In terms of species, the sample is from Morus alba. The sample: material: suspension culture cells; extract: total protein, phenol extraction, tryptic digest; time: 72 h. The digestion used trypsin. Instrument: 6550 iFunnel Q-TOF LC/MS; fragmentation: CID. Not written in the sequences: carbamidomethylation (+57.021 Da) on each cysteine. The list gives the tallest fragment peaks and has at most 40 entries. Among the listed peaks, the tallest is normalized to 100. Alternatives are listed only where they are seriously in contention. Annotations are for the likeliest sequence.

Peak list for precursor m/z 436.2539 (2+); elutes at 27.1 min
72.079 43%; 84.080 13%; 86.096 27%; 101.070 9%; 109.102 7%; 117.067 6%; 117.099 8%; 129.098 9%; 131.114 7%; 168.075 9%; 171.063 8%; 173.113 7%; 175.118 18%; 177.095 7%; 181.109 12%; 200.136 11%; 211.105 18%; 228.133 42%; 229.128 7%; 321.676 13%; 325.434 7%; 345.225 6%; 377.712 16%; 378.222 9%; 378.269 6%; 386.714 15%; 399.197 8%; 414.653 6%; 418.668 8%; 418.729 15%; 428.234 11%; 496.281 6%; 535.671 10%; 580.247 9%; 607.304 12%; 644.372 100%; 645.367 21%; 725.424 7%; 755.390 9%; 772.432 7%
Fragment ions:
| m/z | ion |
|---|---|
| 175.118 | y1 |
| 345.225 | y3 |
| 644.372 | y6 |
| 772.432 | y7 |
| 386.714 | y7^2+ |
| 228.133 | b2 |
| 229.128 | y4-NH3^2+ |
| 755.390 | y7-NH3 |
| 377.712 | y7-H2O^2+ |
| 211.105 | b2-NH3 |
| 200.136 | a2 |
| 72.079 | imm V |
| 86.096 | imm L/I |
| 101.070 | imm Q |
Best hit: VQGLEAVR
ID confidence: 0.95
Next best: -
Monoisotopic mass: 870.4923 Da
Error: +1.1 ppm
Explained intensity: 58%
Bonds covered: 4 of 7
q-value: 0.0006
Protein match: 14-3-3 protein 4 (L484_008661, W9RXJ7)
Protein positions: 544-551